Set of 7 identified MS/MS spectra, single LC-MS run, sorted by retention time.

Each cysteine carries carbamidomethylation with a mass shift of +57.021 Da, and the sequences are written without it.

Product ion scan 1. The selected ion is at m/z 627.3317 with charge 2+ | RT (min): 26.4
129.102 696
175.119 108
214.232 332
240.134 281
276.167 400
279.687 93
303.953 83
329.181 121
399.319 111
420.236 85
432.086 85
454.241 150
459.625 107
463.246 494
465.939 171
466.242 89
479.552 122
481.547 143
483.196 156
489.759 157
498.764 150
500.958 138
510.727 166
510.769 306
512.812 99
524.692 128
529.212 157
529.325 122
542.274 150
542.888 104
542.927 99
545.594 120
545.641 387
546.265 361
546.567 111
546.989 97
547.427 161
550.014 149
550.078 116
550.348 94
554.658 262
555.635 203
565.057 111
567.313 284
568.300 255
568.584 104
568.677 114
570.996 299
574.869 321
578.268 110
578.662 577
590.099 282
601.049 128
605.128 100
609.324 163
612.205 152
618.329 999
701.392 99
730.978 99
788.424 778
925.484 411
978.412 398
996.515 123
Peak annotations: 175.119 (y1), 240.134 (b2-H2O), 329.181 (b3), 454.241 (y8-H2O²⁺), 463.246 (y8²⁺), 466.242 (b4), 489.759 (y9-H2O²⁺), 498.764 (y9²⁺), 618.329 (parent-H2O²⁺), 701.392 (y6), 788.424 (y7), 925.484 (y8), 996.515 (y9)
Hits:
1. EKAHSEVAQVR	very high

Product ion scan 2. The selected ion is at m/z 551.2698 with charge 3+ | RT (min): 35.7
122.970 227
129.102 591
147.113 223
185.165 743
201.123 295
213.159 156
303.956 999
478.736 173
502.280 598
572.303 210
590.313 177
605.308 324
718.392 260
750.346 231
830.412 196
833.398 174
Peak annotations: 129.102 (y1-H2O), 147.113 (y1), 572.303 (b5), 590.313 (y5), 750.346 (y6), 833.398 (y7-H2O)
Hits:
1. KNTDLQTTCESLNK	high

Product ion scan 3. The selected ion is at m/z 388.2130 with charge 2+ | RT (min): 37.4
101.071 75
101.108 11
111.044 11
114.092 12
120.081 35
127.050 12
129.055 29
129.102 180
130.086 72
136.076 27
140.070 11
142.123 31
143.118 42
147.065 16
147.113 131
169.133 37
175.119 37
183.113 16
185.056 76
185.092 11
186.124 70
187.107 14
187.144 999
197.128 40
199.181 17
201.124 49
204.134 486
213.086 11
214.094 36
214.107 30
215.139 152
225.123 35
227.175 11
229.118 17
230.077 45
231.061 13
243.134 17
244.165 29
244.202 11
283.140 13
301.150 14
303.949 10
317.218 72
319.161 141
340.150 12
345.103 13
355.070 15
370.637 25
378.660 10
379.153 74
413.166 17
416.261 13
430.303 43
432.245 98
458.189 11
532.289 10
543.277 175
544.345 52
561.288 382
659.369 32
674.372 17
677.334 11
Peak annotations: 101.108 (immonium K), 129.102 (y1-H2O), 130.086 (y1-NH3), 147.113 (y1), 186.124 (y2-H2O), 187.107 (y2-NH3), 187.144 (a2), 197.128 (b2-H2O), 201.124 (int(LD-CO)), 204.134 (y2), 215.139 (b2), 225.123 (int(IE-H2O)), 229.118 (int(LD)), 243.134 (int(IE)), 301.150 (y3-H2O), 319.161 (y3), 432.245 (y4), 543.277 (y5-H2O), 561.288 (y5), 674.372 (y6)
Hits:
1. TIELDGK	very high

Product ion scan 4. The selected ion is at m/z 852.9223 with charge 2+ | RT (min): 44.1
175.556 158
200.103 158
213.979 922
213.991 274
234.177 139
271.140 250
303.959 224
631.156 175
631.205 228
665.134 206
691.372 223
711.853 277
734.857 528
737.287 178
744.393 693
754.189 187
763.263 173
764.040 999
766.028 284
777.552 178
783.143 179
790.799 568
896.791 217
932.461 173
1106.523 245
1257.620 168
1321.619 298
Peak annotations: 200.103 (b3), 271.140 (b4), 932.461 (y9), 1106.523 (y11), 1257.620 (y14-CH4SO), 1321.619 (y14)
Hits:
1. AAGALGSASSGSM[+15.9949]PNLAAR	high

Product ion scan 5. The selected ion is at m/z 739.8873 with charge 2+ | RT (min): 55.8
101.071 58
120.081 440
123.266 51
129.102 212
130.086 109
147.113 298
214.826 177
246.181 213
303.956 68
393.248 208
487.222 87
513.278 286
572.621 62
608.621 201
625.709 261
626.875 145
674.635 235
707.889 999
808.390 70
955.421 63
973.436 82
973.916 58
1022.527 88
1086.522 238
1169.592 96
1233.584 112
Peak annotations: 120.081 (immonium F), 129.102 (y1-H2O), 130.086 (y1-NH3), 147.113 (y1), 246.181 (y2), 393.248 (y3), 487.222 (b8²⁺), 513.278 (b4), 707.889 (parent-CH4SO²⁺), 808.390 (b7-CH4SO), 955.421 (b8-H2O), 973.436 (b8), 1022.527 (b9-CH4SO), 1086.522 (b9), 1169.592 (b10-CH4SO), 1233.584 (b10)
Hits:
1. NRLEPM[+15.9949]DTIFVK	high

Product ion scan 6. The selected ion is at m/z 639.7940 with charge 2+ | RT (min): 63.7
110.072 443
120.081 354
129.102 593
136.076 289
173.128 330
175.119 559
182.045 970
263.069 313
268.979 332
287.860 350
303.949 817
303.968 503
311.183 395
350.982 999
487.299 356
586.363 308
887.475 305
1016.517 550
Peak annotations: 175.119 (y1), 263.069 (b2), 487.299 (y4), 586.363 (y5), 887.475 (y7), 1016.517 (y8)
Hits:
1. DM[+15.9949]EDWVQAIR	very high

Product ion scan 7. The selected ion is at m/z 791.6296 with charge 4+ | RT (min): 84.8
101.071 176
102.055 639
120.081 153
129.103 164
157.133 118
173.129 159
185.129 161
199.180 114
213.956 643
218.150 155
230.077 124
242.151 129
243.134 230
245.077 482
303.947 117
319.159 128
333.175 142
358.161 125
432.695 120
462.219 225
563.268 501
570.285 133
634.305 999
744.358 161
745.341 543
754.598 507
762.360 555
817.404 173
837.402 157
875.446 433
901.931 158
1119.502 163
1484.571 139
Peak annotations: 101.071 (immonium Q), 102.055 (immonium E), 129.103 (y1-H2O), 157.133 (a2), 185.129 (b2), 218.150 (y2), 242.151 (int(QL)), 243.134 (int(LE)), 245.077 (int(ED)), 333.175 (y3), 358.161 (int(VEE)), 462.219 (y4), 563.268 (y5), 570.285 (b5), 634.305 (y6), 744.358 (y7-H2O), 745.341 (y7-NH3), 762.360 (y7), 837.402 (b14²⁺), 875.446 (y8), 901.931 (b15²⁺), 1119.502 (y10)
Hits:
1. ALEQQVEEM[+15.9949]KTQLEELEDELQATEDAK	high

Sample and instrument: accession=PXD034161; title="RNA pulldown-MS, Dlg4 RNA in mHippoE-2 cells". Sample source (organism): Mus musculus. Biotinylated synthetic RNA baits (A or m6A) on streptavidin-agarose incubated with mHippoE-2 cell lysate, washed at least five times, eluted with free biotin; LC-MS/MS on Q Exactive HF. Conditions of this sample: strain: mHippoE-2; material: hippocampal cell line lysate; extract: RNA pulldown, streptavidin-agarose, biotin elution. The digestion used trypsin. For these measurements the instrument was Q Exactive HF.